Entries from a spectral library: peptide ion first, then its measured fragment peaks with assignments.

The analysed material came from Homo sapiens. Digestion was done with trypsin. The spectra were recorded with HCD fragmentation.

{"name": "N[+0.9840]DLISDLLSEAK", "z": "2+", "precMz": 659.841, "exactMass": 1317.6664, "mz": [102.055,110.071,120.081,129.102,130.050,130.065,130.086,136.076,143.118,147.113,159.091,175.119,185.056,197.128,199.181,201.123,203.066,204.135,210.026,211.144,218.150,219.113,227.174,229.118,231.062,243.134,298.138,314.058,316.149,329.182,344.146,408.222,429.234,434.227,504.974,547.306,598.963,775.417,862.449,975.533], "int": [0.24,0.08,0.80,0.69,0.09,0.09,0.24,0.57,0.08,0.34,0.12,0.23,0.09,0.13,0.37,0.22,0.11,0.12,0.23,0.10,0.55,0.22,0.23,0.11,1.00,0.09,0.21,0.08,0.82,0.23,0.62,0.10,0.31,0.43,0.20,0.25,0.08,0.12,0.78,0.28], "ann": ["imm(E)","","","y1-18","","","y1-17","","","y1","","","","","internal-LI-28","y2-17","a2","","","","y2","","internal-LI","internal-DL","b2","","","","a3","y3-18","b3","","internal-DLIS","y4","","y5","","y7","y8","y9"]}
Chance of being right: 0.99